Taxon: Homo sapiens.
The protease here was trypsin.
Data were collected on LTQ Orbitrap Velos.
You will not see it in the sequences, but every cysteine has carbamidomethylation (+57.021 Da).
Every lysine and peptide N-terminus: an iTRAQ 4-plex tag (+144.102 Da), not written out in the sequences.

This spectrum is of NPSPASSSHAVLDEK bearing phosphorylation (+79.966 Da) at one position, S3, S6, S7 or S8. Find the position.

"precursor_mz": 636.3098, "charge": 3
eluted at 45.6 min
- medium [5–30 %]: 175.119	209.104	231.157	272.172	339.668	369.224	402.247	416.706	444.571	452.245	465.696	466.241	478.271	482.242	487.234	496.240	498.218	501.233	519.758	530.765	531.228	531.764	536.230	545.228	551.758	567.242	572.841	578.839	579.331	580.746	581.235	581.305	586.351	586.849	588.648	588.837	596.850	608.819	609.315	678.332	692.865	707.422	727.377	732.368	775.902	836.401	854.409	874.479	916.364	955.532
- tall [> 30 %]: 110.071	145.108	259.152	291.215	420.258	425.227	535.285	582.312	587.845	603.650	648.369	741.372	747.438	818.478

S3 is the site: NPS(+79.97)PASSSHAVLDEK. There is a fit between y10++ at 608.819 and y12++ at 692.865 and S3, and none between y10++ at 608.819 and y12++ at 692.865 and S6. There is a fit between y10++ at 608.819 and y12++ at 692.865 and S3, and none between y10++ at 608.819 and y12++ at 692.865 and S7. Judged by y10++ at 608.819 and y12++ at 692.865, the fit is to S3 and not to S8.

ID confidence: high, 99%
Marked peaks: y1 (291.215), y2 (420.258), y3 (535.285), y4 (648.369), y5 (747.438), y6 (818.478), y7 (955.532), y7++ (478.271), y10++ (608.819), y12++ (692.865), b1 (259.152), b9++ (545.228), b10++ (580.746), y2-H2O (402.247), y13-H3PO4++ (727.377), y14-H3PO4++ (775.902), b3-H3PO4 (425.227), b8-H3PO4 (854.409), b9-H3PO4++ (496.240), b10-H3PO4++ (531.764), a1 (231.157), p-H3PO4+++ (603.650), internal-HA (209.104), imm. H (110.071), whole tag (145.108), y10++ M+1 (609.315)